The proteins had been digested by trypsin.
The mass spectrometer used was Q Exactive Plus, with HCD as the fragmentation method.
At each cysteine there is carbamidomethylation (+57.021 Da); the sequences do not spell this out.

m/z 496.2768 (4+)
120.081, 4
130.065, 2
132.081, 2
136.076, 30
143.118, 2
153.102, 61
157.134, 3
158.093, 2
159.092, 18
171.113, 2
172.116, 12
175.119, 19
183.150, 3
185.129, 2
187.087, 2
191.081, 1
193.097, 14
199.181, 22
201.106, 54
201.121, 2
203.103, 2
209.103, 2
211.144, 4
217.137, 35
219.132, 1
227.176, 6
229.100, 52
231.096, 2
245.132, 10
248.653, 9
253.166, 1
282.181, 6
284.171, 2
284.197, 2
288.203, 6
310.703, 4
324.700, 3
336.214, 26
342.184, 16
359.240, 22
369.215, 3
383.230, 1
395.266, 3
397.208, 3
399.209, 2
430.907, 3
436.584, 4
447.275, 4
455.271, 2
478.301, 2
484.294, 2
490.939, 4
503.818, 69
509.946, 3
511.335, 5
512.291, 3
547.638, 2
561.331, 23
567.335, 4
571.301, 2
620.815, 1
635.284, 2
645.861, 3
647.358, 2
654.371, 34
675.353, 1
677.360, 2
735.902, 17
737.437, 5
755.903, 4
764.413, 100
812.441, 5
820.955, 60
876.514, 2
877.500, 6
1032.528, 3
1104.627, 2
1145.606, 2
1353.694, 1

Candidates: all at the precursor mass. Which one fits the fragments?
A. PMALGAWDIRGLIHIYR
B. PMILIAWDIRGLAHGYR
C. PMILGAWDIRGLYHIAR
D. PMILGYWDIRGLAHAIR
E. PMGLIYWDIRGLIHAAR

D. Number of matched b and y ions: 3 for A, 9 for B, 15 for C, 25 for D and 17 for E.

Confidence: 0.99
Assignments: 175.119 (y1); 288.203 (y2); 359.240 (y3); 248.653 (y4^2+); 567.335 (y5); 284.171 (y5^2+); 737.437 (y7); 447.275 (y8^2+); 503.818 (y9^2+); 336.214 (y9^3+); 561.331 (y10^2+); 654.371 (y11^2+); 436.584 (y11^3+); 735.902 (y12^2+); 490.939 (y12^3+); 764.413 (y13^2+); 509.946 (y13^3+); 820.955 (y14^2+); 547.638 (y14^3+); 877.500 (y15^2+); 229.100 (b2); 342.184 (b3); 455.271 (b4); 512.291 (b5); 675.353 (b6); 158.093 (y1-NH3); 876.514 (y8-NH3); 1104.627 (y10-NH3); 645.861 (y11-NH3^2+); 755.903 (y13-NH3^2+); 201.106 (a2); 484.294 (a5); 647.358 (a6); 143.118 (int LG-CO); 157.134 (int LA-CO); 171.113 (int LG); 185.129 (int LA); 199.181 (int IL-CO); 209.103 (int AH); 217.137 (int MI-CO); 227.176 (int IL); 245.132 (int MI); 284.197 (int ILG); 571.301 (int WDIR); 136.076 (imm(Y)); 159.092 (imm(W))